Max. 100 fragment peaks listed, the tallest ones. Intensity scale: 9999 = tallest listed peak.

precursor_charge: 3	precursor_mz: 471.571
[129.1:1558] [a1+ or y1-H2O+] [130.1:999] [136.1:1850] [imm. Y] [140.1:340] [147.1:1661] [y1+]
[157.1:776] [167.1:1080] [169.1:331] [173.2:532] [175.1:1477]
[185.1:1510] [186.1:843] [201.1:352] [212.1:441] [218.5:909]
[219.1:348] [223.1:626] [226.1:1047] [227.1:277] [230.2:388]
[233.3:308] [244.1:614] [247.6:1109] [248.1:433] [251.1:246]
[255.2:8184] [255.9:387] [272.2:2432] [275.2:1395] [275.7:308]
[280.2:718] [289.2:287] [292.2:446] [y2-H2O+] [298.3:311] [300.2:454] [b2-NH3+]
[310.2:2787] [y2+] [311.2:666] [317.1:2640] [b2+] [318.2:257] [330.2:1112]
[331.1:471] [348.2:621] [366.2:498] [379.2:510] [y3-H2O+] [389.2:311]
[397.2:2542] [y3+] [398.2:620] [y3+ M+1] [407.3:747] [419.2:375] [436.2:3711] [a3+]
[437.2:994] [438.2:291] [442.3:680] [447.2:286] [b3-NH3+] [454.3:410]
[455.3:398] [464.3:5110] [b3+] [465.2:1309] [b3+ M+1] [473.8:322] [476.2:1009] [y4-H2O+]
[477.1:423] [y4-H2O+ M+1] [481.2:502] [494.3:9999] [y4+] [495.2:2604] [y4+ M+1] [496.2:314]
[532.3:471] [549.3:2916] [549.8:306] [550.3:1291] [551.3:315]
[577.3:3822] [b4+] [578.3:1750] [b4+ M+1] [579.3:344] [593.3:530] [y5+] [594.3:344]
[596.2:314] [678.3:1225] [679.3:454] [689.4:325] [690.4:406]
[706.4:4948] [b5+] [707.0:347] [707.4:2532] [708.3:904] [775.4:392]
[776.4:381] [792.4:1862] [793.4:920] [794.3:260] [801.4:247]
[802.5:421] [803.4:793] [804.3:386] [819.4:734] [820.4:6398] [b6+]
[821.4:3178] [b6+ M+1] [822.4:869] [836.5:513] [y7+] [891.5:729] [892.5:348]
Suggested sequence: RC[Carbamidomethyl]FIENVPSYK (almost certain)
PTMs: carbamidomethylation on C2; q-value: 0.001; Residues whose order the peaks leave open: R1-C2

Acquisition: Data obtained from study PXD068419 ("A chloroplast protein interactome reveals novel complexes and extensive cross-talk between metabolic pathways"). The biological source of the sample is Chlamydomonas reinhardtii. Sample conditions: material: cells; genotype: expressing Venus-3xFLAG-tagged chloroplast protein; treatment: anti-FLAG affinity purification; medium: TP medium, air bubbling, 150 umol photons m-2 s-1 light; extract: FLAG pull-down eluate, in-gel tryptic digest. Proteolysis: trypsin. Instrument | Orbitrap Fusion Lumos. Fragments were measured at unit resolution, so match them within 0.5 m/z.